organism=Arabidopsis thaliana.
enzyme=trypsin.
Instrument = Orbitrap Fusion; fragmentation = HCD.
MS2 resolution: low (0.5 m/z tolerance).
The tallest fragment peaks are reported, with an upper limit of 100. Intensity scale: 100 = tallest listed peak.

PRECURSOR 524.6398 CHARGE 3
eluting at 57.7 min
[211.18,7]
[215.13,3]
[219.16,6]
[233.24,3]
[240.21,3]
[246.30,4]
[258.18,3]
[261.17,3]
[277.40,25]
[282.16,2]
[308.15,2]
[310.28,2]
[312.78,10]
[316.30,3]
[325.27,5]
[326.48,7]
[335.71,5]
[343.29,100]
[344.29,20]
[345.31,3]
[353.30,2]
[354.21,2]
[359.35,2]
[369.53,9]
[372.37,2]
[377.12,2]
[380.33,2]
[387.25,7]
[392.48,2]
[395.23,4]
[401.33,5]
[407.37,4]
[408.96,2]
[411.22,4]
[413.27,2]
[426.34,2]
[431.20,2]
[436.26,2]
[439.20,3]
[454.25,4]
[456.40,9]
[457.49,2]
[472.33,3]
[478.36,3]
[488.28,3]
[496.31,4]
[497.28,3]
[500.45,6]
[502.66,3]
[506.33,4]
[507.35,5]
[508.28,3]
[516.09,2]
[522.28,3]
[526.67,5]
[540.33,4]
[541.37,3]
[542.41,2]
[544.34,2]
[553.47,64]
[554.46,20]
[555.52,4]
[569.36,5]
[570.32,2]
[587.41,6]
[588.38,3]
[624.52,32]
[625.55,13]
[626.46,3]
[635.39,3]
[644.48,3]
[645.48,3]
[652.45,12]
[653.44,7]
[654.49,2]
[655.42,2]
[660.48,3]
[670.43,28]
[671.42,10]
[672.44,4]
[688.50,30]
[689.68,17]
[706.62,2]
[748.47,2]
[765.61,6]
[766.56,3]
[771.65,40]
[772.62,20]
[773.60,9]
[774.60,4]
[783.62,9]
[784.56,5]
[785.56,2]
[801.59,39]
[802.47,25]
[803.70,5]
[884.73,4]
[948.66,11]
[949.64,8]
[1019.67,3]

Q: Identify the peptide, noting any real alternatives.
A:
1) KEELSTLFAPIPVK (99%)

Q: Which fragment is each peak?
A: {"y2": 246.30, "y3": 343.29, "y4": 456.40, "y5": 553.47, "y5²⁺": 277.40, "y6": 624.52, "y6²⁺": 312.78, "y7": 771.65, "y8": 884.73, "b2": 258.18, "b3": 387.25, "b4": 500.45, "b5": 587.41, "b6": 688.50, "b7": 801.59, "b8": 948.66, "b9": 1019.67, "b2-H2O": 240.21, "b6-H2O": 670.43, "b7-H2O": 783.62, "a3": 359.35, "y4 isotope": 457.49, "y5 isotope": 554.46, "b5 isotope": 588.38, "y6 isotope": 625.55, "b6 isotope": 689.68, "y7 isotope": 772.62, "b7 isotope": 802.47, "b8 isotope": 949.64}